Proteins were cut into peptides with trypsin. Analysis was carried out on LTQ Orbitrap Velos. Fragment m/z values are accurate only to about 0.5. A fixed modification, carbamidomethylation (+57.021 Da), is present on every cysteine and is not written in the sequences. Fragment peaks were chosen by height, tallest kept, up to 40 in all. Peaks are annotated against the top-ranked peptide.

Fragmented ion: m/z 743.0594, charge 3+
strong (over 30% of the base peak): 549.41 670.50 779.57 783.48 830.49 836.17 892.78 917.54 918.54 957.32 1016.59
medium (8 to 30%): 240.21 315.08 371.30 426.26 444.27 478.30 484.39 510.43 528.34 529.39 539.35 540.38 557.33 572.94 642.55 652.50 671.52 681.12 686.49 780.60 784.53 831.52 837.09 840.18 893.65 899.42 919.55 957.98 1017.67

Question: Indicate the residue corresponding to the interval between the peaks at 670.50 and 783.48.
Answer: The peaks are 112.98 apart, matching leucine or isoleucine (L/I) with residue mass 113.08.

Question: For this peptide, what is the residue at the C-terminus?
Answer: Arginine, R.

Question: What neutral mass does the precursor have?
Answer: In daltons, 2226.156, from (m/z − 1.00728) × 3.

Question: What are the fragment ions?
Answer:
  478.30 y4
  549.41 y5 +A
  686.49 y6 +H
  830.49 y8 +SG
  917.54 y9 +S
  1016.59 y10 +V
  572.94 y11(2+) +K
  779.57 y15(2+)
  836.17 y16(2+) +L
  892.78 y17(2+) +L
  957.32 y18(2+) +E
  681.12 y19(3+) +K
  444.27 b4
  557.33 b5 +L
  670.50 b6 +L
  783.48 b7 +I
  840.18 b16(2+)
  899.42 y9-H2O
  426.26 b4-H2O
  539.35 b5-H2O
  652.50 b6-H2O
  671.52 b6 M+1
  784.53 b7 M+1
  831.52 y8 M+1
  918.54 y9 M+1
  1017.67 y10 M+1

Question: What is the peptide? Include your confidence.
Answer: GEKELLIGNEKVSSGHATTTR
Reliability: 99%

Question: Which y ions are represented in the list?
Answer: y4, y5, y6, y8, y9, y10, y11, y15, y16, y17, y18 and y19.

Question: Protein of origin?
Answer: Fibrinogen alpha chain (JEQ12_007053, A0A835ZZ97), residues 472 to 492; number of other genes with the same peptide: 1.

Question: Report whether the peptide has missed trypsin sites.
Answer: After K3 and K11; 2 in total.